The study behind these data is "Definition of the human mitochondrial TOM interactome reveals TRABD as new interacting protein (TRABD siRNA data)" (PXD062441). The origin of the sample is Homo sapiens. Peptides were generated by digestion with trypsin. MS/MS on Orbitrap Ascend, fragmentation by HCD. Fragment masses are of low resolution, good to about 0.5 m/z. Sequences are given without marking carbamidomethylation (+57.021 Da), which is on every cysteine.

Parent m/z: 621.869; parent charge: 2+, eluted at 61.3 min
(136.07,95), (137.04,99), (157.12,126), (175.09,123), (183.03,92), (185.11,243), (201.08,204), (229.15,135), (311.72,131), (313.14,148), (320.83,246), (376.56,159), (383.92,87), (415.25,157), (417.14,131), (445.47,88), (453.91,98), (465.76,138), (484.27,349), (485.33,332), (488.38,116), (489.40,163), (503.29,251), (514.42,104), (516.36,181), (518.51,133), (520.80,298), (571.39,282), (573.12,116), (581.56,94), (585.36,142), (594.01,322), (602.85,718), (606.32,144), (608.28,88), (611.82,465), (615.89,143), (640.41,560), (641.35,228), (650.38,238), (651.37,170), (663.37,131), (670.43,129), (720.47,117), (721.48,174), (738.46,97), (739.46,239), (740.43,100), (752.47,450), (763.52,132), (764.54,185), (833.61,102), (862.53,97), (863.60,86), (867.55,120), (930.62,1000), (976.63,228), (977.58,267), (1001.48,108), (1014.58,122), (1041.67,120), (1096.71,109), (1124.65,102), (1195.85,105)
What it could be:
* LAQPYVGVFLK(+8)	99%
Calculated monoisotopic mass: 1241.7263 Da
Cleavages seen: 7 of 10
Species: Homo sapiens
Observed mass: 1241.723 Da
Order not shown by the fragments: L1-A2, F9-K11
Fragment matches:
- 415.25: y(3)
- 514.42: y(4)
- 571.39: y(5)
- 670.43: y(6)
- 833.61: y(7)
- 930.62: y(8)
- 465.76: y(8)++
- 185.11: b(2)
- 313.14: b(3)
- 137.04: y(1)-H2O
- 157.12: a(2)
- 136.07: Y immonium